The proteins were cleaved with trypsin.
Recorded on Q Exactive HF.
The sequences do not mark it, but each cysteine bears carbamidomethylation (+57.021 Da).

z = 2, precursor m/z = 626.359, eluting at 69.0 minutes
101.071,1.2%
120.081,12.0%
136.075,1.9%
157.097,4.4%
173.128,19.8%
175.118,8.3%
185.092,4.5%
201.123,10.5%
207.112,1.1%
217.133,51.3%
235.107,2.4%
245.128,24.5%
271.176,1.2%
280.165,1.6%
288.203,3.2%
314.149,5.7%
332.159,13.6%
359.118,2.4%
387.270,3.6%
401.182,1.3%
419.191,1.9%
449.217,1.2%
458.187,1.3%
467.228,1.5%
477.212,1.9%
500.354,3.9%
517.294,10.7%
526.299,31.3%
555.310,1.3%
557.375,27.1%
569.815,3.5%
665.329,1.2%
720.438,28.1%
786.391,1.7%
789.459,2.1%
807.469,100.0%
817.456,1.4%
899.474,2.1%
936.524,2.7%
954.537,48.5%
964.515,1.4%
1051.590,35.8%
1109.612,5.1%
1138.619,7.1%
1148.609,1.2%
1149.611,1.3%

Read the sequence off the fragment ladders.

Precursor m/z 626.359, charge 2+, neutral mass 1250.703 Da.

y-ion series, C-terminus onward, starting at 19.018 (water plus a proton):
y1 175.118: +156.100 = R
y2 288.203: +113.085 = L/I
y3 387.270: +99.067 = V
y4 500.354: +113.084 = L/I
y5 557.375: +57.021 = G
y6 720.438: +163.063 = Y
y7 807.469: +87.031 = S
y8 954.537: +147.068 = F
y9 1051.590: +97.053 = P
y10 1138.619: +87.029 = S
From the last y ion to the whole peptide (MH+): 113.09 = L/I

The b ions, taken from the N-terminus, build up from a proton (1.007):
b2 201.123: +200.116 = a mass that would fit L/I + S, or T + V
b ion 964.515: +763.392 = a stretch that the mass alone does not identify
MH+ - H2O - last b ion: 269.19 = a mass that would fit L/I + R

The matched peptide reads ISPFSYGLVLR and has a calculated mass of 1250.702 Da. Note that the steps do not separate L from I.

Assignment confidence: 99%
Explained peaks: 175.118 y1 +R, 288.203 y2 +L, 387.270 y3 +V, 500.354 y4 +L, 557.375 y5 +G, 720.438 y6 +Y, 807.469 y7 +S, 954.537 y8 +F, 1051.590 y9 +P, 526.299 y9^2+, 1138.619 y10 +S, 569.815 y10^2+, 201.123 b2 +IS, 964.515 b9, 271.176 y2-17, 789.459 y7-18, 936.524 y8-18, 517.294 y9-18^2+, 280.165 b3-18, 173.128 a2, 157.097 int(SP-28), 185.092 int(SP), 207.112 int(FS-28), 217.133 int(PF-28), 235.107 int(FS), 245.128 int(PF), 314.149 int(SPF-18), 332.159 int(SPF), 419.191 int(SPFS), 665.329 int(PFSYGL), 120.081 imm(F), 136.075 imm(Y)